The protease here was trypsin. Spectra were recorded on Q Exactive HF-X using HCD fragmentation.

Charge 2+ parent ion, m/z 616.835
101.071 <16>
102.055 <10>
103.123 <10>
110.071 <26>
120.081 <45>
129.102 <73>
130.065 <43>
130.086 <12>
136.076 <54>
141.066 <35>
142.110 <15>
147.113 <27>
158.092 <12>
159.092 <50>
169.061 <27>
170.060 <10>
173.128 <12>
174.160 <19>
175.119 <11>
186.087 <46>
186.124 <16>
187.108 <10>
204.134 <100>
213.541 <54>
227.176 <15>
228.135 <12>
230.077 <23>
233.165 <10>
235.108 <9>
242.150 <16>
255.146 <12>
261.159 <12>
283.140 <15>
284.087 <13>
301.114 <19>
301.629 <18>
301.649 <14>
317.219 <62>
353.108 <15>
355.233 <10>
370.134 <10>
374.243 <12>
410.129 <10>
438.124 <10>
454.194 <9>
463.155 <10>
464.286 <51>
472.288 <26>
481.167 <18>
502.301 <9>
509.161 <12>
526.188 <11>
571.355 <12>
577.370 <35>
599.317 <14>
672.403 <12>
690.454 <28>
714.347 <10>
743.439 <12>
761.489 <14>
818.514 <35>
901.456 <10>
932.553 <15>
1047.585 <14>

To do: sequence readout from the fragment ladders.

The precursor at m/z 616.835 with charge 2+ has a neutral mass of 1231.655 Da.

y-ion series, C-terminus onward, starting at 19.018 (water plus a proton):
y1 147.113: +128.095 = K
y2 204.134: +57.021 = G
y3 317.219: +113.085 = L/I
y4 464.286: +147.067 = F
y5 577.370: +113.084 = L/I
y6 690.454: +113.084 = L/I
y7 761.489: +71.035 = A
y8 818.514: +57.025 = G
y9 932.553: +114.039 = N
y10 1047.585: +115.032 = D
The gap from the last y ion to the whole peptide (MH+) is 185.08, which corresponds to possibly A + N, or G + Q (order not shown)

b-ion ladder, read starting at the N-terminus, from a single proton (1.007):
b2 186.087: +185.080 = possibly A + N, or G + Q (order not shown)
b3 301.114: +115.027 = D

Result: {185.080}DNGALLFLGK, incomplete where a mass is shown. L stands for leucine or isoleucine, which have the same mass.

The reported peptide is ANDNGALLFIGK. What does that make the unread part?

AN accounts for the 185.080 gap (calc. 185.080).
The whole peptide comes to 1231.656 Da, against 1231.655 measured.

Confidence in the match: high, 99%
Ions assigned: 120.081 (F immonium) | 129.102 (y1-H2O) | 130.086 (y1-NH3) | 147.113 (y1) | 158.092 (a2) | 169.061 (b2-NH3) | 186.087 (b2) | 186.124 (y2-H2O) | 187.108 (y2-NH3) | 204.134 (y2) | 227.176 (internal LL) | 230.077 (internal ND) | 233.165 (internal LF-CO) | 242.150 (internal GAL) | 261.159 (internal LF) | 284.087 (b3-NH3) | 301.114 (b3) | 317.219 (y3) | 355.233 (internal GALL) | 374.243 (internal LLF) | 464.286 (y4) | 526.188 (b6-NH3) | 577.370 (y5) | 690.454 (y6) | 761.489 (y7) | 818.514 (y8) | 932.553 (y9) | 1047.585 (y10)